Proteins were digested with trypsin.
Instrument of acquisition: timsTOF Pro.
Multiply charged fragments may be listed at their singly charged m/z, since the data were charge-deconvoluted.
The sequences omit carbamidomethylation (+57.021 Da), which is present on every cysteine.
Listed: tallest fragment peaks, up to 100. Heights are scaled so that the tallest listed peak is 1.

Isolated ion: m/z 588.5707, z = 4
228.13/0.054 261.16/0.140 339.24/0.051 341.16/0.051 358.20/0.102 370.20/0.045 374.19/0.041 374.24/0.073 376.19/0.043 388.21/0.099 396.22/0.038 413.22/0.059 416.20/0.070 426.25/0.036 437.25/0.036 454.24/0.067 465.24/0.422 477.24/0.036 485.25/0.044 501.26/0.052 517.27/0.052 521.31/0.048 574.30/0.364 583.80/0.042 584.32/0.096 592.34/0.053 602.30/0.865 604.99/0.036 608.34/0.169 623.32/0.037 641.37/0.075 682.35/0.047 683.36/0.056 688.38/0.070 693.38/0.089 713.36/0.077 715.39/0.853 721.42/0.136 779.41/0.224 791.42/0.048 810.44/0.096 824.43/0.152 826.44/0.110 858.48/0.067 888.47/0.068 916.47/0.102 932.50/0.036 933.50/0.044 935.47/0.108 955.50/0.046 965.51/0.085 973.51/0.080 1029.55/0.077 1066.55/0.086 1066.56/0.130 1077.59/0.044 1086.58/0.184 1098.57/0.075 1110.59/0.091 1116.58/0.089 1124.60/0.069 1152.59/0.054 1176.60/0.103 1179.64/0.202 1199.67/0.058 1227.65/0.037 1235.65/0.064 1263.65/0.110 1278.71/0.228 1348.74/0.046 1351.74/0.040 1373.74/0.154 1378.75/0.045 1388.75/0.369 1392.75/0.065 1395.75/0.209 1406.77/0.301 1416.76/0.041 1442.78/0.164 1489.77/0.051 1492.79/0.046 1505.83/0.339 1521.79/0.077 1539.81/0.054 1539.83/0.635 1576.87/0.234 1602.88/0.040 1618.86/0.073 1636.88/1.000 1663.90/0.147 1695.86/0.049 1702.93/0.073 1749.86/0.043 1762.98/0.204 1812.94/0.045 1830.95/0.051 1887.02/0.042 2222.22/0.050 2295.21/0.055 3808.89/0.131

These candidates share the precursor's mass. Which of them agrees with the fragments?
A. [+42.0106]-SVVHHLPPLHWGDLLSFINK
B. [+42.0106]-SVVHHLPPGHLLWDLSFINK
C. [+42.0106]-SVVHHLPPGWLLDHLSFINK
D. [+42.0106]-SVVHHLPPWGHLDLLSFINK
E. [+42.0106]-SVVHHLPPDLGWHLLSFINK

[+42.0106]-SVVHHLPPGWLLDHLSFINK, choice C.

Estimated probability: 0.99
Peaks accounted for: int. IN at 228.13; y2 at 261.16; int. PGW at 341.16; b6^2+ at 358.20; int. VHH at 374.19; y3 at 374.24; int. HHL at 388.21; a4 at 437.25; int. PGWL at 454.24; b4 at 465.24; int. HLSF at 485.25; y4 at 521.31; b5 at 602.30; y5 at 608.34; int. PGWLLD at 682.35; y11^2+ at 693.38; b6 at 715.39; y6 at 721.42; y7 at 858.48; y8-H2O at 955.50; y8 at 973.51; y9 at 1086.58; a10 at 1124.60; b10 at 1152.59; y10 at 1199.67; b12 at 1378.75; y12 at 1442.78; y13 at 1539.83; y14-H2O at 1618.86; y14 at 1636.88; b16-H2O at 1812.94; b16 at 1830.95; y16 at 1887.02; y19 at 2222.22